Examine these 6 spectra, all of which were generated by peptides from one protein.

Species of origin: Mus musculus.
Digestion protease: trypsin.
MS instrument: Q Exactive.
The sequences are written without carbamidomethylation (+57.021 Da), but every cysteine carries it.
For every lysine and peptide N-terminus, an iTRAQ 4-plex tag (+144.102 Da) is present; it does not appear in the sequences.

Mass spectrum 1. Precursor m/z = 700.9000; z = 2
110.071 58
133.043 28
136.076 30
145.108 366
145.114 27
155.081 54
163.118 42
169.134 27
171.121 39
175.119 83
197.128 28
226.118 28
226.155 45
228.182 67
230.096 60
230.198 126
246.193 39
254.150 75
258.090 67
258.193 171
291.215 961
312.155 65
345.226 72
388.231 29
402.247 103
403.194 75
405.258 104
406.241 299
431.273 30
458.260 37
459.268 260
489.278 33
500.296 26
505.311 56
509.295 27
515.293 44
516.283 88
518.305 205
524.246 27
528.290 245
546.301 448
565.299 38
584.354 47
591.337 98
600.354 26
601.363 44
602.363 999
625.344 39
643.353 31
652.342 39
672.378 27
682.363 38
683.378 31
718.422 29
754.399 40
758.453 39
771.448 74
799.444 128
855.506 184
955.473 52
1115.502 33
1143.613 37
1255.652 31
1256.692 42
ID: LSGGSPGVPVDK
Reliability: very high, 99%
Assignments: 145.108 tag ion; 155.081 internal-PG; 169.134 internal-VP-CO; 197.128 internal-VP; 230.198 a1; 254.150 internal-PGV; 258.193 b1; 291.215 y1; 312.155 internal-PVD; 345.226 b2; 388.231 y2-H2O; 402.247 b3; 406.241 y2; 431.273 a4; 459.268 b4; 505.311 y3; 518.305 a5; 528.290 b5-H2O; 546.301 b5; 565.299 internal-PGVPVD; 584.354 y4-H2O; 602.363 y4; 625.344 b6-H2O; 643.353 b6; 682.363 b7-H2O; 758.453 y6; 771.448 a8; 799.444 b8; 855.506 y7; 1143.613 y11

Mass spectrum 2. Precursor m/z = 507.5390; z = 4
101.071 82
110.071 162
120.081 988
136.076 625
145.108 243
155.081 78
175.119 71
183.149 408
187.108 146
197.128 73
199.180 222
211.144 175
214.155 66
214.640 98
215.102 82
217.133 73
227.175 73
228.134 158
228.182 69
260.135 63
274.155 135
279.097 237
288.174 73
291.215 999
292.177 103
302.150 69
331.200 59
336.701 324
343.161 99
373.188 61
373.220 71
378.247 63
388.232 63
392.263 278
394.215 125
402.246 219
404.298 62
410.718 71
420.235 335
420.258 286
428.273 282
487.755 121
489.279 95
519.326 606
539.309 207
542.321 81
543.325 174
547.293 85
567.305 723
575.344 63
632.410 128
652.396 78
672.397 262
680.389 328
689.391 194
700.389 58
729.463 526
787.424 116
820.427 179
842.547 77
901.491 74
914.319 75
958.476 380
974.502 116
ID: FQFLYDVQLPIVEK
Reliability: very high, 99%
Assignments: 101.071 Q immonium; 120.081 F immonium; 136.076 Y immonium; 145.108 tag ion; 183.149 internal-LP-CO; 187.108 internal-DV-CO; 211.144 internal-LP; 215.102 internal-DV; 228.134 internal-VQ; 279.097 internal-YD; 291.215 y1; 292.177 b1; 343.161 internal-DVQ; 402.246 y2-H2O; 420.235 b2; 420.258 y2; 519.326 y3; 539.309 a3; 567.305 b3; 632.410 y4; 652.396 a4; 680.389 b4; 729.463 y5; 842.547 y6; 958.476 b6

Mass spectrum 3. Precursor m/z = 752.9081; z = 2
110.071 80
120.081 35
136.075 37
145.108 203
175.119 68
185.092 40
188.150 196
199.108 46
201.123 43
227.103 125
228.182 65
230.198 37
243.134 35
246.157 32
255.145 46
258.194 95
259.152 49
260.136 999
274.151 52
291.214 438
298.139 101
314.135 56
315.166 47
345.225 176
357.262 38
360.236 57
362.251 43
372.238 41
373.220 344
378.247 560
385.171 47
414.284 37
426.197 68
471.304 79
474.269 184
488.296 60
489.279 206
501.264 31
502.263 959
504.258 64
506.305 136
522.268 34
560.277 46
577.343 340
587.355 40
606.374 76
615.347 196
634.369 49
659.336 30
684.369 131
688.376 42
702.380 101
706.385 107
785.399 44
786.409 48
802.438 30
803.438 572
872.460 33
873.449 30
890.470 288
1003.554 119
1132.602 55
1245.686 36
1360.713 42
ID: DIELSPEAQSK
Reliability: very high, 99%
Assignments: 145.108 tag ion; 185.092 internal-SP; 199.108 internal-PE-CO; 201.123 internal-LS; 227.103 internal-PE; 243.134 internal-IE; 260.136 b1; 291.214 y1; 298.139 internal-PEA; 314.135 internal-SPE; 345.225 a2; 360.236 y2-H2O; 373.220 b2; 378.247 y2; 385.171 internal-SPEA; 426.197 internal-PEAQ; 474.269 a3; 488.296 y3-H2O; 489.279 y3-NH3; 502.263 b3; 506.305 y3; 577.343 y4; 587.355 a4; 615.347 b4; 684.369 b5-H2O; 688.376 y5-H2O; 702.380 b5; 706.385 y5; 786.409 y6-NH3; 803.438 y6; 872.460 y7-H2O; 873.449 y7-NH3; 890.470 y7; 1003.554 y8; 1132.602 y9; 1245.686 y10

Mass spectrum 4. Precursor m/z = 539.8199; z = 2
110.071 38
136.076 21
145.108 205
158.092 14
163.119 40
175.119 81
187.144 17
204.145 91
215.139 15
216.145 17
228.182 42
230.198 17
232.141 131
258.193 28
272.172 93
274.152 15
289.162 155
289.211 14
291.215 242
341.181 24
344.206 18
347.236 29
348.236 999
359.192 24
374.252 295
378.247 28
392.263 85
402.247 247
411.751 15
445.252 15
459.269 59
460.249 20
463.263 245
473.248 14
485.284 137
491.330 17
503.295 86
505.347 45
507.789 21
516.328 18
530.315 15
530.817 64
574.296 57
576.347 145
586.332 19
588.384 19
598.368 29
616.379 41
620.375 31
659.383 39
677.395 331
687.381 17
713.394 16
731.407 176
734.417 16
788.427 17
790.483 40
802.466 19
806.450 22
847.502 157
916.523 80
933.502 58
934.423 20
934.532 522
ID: SGITLDGK
Reliability: very high, 99%
Assignments: 145.108 tag ion; 187.144 internal-IT-CO; 204.145 a1; 215.139 internal-IT; 232.141 b1; 289.162 b2; 291.215 y1; 348.236 y2; 374.252 a3; 402.247 b3; 445.252 y3-H2O; 463.263 y3; 485.284 b4-H2O; 503.295 b4; 530.817 precursor-H2O++; 576.347 y4; 588.384 a5; 598.368 b5-H2O; 616.379 b5; 659.383 y5-H2O; 677.395 y5; 713.394 b6-H2O; 731.407 b6; 788.427 b7; 790.483 y6; 847.502 y7

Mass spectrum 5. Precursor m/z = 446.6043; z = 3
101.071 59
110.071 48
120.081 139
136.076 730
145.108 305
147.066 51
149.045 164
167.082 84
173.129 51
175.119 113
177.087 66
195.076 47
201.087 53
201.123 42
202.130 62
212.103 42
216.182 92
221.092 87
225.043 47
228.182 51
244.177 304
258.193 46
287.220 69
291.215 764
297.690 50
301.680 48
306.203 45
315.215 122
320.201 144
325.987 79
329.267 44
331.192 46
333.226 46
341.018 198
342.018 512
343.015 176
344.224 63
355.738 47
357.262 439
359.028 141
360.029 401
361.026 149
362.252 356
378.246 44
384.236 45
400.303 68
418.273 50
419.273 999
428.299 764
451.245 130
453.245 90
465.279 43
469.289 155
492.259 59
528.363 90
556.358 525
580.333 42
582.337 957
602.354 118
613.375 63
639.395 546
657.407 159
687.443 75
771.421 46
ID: VIAQTVYGAK
Reliability: very high, 99%
Assignments: 101.071 Q immonium; 136.076 Y immonium; 145.108 tag ion; 173.129 internal-TV-CO; 201.123 internal-TV; 216.182 a1; 221.092 internal-YG; 244.177 b1; 291.215 y1; 329.267 a2; 357.262 b2; 362.252 y2; 400.303 a3; 419.273 y3; 428.299 b3; 528.363 a4; 556.358 b4; 582.337 y4; 639.395 b5-H2O; 657.407 b5

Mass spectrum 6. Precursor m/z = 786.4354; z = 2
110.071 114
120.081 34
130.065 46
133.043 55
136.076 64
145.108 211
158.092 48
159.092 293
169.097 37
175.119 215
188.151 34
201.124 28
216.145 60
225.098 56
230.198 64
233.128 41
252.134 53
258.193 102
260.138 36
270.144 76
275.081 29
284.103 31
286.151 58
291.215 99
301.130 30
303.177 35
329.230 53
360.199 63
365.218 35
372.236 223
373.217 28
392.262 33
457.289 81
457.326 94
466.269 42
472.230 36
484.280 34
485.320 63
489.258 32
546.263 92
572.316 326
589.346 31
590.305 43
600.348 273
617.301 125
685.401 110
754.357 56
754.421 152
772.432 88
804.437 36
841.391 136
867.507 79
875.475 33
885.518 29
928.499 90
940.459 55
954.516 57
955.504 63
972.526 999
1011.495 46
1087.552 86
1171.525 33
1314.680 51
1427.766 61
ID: LNIDPATITWQR
Reliability: very high, 99%
Assignments: 145.108 tag ion; 158.092 y1-NH3; 159.092 W immonium; 169.097 internal-PA; 175.119 y1; 230.198 a1; 252.134 internal-PAT-H2O; 258.193 b1; 270.144 internal-PAT; 286.151 y2-NH3; 303.177 y2; 372.236 b2; 457.326 a3; 472.230 y3-NH3; 484.280 internal-PATIT; 485.320 b3; 489.258 y3; 590.305 y4; 600.348 b4; 804.437 y6; 875.475 y7; 954.516 y8-H2O; 955.504 y8-NH3; 972.526 y8; 1087.552 y9; 1314.680 y11

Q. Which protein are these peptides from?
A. Monofunctional C1-tetrahydrofolate synthase, mitochondrial (Mthfd1l, Q3V3R1).

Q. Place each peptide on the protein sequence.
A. SGITLDGK (213-220), LSGGSPGVPVDK (299-310), LNIDPATITWQR (563-574), FQFLYDVQLPIVEK (854-867), VIAQTVYGAK (870-879), DIELSPEAQSK (880-890).

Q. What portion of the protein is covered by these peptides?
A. Out of 977 residues, 67; that is 7%.